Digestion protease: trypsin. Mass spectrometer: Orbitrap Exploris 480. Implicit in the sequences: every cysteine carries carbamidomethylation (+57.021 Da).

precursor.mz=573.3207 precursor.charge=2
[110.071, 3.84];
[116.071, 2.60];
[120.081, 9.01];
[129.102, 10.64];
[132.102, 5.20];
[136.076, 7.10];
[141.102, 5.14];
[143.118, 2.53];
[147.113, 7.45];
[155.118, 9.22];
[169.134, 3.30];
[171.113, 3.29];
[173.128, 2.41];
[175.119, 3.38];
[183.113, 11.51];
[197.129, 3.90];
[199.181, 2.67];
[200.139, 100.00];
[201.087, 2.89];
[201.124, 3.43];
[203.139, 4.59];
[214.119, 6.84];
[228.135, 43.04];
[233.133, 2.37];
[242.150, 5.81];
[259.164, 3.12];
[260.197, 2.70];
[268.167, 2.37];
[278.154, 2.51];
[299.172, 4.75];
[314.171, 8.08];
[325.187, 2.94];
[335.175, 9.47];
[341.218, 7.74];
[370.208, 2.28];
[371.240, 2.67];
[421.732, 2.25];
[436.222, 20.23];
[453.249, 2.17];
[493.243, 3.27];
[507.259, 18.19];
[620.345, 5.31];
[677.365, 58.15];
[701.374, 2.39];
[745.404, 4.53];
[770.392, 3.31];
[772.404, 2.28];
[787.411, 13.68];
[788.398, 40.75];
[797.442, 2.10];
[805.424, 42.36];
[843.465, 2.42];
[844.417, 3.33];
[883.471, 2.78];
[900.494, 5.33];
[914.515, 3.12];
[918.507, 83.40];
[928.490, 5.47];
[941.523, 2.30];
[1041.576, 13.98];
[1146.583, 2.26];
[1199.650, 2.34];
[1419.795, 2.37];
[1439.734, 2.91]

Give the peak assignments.
147.113 = y1, 278.154 = y2, 335.175 = y3, 436.222 = y4, 507.259 = y5, 620.345 = y6, 677.365 = y7, 805.424 = y8, 918.507 = y9, 228.135 = b2, 341.218 = b3, 129.102 = y1-H2O, 787.411 = y8-H2O, 788.398 = y8-NH3, 900.494 = y9-H2O, 200.139 = a2, 143.118 = GL-CO internal, 171.113 = GL internal, 242.150 = IQ internal, 299.172 = IQG internal, 370.208 = QGLA internal

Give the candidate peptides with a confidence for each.
NIIQGLATGMK (prob. 0.99)

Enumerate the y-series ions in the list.
y1, y2, y3, y4, y5, y6, y7, y8 and y9.

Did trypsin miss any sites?
The peptide contains none.

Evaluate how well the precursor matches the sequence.
The m/z should be 573.3210 in theory, so the error is -0.5 ppm.